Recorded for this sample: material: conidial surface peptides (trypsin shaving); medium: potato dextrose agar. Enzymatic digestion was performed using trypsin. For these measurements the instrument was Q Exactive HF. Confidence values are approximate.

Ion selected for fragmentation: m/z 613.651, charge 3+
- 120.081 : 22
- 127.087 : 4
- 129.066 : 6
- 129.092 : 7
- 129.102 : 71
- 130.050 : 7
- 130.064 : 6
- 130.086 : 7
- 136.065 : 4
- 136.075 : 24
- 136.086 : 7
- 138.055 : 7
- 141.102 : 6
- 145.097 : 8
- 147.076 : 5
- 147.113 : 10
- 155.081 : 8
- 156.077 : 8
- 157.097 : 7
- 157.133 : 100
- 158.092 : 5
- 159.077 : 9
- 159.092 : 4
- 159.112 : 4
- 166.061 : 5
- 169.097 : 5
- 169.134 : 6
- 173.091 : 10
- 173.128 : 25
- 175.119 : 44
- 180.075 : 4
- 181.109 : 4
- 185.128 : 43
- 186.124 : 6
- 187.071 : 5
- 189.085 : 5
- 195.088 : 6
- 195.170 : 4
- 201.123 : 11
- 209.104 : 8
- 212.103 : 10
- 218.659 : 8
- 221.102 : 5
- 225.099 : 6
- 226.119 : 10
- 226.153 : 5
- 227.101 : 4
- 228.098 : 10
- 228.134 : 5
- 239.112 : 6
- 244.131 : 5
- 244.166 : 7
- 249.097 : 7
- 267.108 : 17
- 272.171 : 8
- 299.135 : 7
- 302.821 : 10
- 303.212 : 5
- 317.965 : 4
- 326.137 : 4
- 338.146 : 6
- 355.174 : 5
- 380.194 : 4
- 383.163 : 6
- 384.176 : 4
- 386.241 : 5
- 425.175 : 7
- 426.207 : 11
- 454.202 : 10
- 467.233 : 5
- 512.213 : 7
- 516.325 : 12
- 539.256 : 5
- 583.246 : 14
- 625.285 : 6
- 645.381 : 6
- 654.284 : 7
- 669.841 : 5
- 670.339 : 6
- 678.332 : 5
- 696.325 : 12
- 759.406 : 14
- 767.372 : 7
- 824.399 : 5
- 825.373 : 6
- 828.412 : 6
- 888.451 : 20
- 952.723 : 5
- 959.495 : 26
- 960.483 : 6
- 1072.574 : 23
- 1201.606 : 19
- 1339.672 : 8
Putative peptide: ALASSAHELAENENVKR
Probability: 0.99
Chemical formula: C76H127N25O28
Theoretical neutral mass: 1837.9282 Da
Share of listed intensity explained: 36%
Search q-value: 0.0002
Peak identities: 175.119: y1 | 303.212: y2 | 516.325: y4 | 759.406: y6 | 888.451: y7 | 959.495: y8 | 1072.574: y9 | 1201.606: y10 | 669.841: y11++ | 185.128: b2 | 767.372: b8 | 158.092: y1-NH3 | 824.399: b16-NH3++ | 157.133: a2 | 338.146: internal AHE | 380.194: internal HEL | 425.175: internal SAHE | 670.339: y11++ 13C